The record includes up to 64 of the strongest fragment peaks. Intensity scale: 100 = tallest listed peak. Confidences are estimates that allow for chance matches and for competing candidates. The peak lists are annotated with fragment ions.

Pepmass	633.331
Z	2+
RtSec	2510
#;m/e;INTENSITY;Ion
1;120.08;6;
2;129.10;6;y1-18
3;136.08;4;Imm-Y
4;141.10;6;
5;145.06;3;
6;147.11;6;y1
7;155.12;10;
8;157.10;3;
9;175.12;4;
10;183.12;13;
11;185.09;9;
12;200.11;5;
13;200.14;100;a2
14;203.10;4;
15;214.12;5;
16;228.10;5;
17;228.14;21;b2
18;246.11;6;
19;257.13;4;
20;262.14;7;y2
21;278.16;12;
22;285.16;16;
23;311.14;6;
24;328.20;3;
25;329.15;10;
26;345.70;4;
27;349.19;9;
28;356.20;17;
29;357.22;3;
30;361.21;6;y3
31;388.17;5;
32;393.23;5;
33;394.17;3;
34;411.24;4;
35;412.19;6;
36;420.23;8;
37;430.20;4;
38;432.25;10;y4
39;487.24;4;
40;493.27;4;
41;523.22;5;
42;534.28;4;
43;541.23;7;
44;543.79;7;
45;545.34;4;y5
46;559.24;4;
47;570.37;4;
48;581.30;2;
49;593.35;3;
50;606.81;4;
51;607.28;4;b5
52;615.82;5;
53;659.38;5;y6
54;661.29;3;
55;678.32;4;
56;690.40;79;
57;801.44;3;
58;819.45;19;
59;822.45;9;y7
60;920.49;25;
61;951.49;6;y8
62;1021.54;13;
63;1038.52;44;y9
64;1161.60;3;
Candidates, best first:
1) NISEYNLAVDK 99%
Modified residues: none; Molecular formula: C55H88N14O20; Intensity explained: 36%; Bond coverage: 9 of 10
Probably co-isolated: SGTTTEPSIAFR/2 at m/z 633.83, with b2 (145.06); b3 (246.11); y3 (393.23); y5 (593.35); y6 (690.40); y7 (819.45); y8 (920.49); y9 (1021.54)

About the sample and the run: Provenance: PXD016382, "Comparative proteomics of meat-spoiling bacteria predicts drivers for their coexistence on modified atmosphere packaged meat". Conditions of this sample: material: bacterial cells; medium: meat simulation medium; time: exponential growth phase. The digest was prepared with trypsin. Instrument used: Q Exactive HF-X. Fragmentation used: HCD.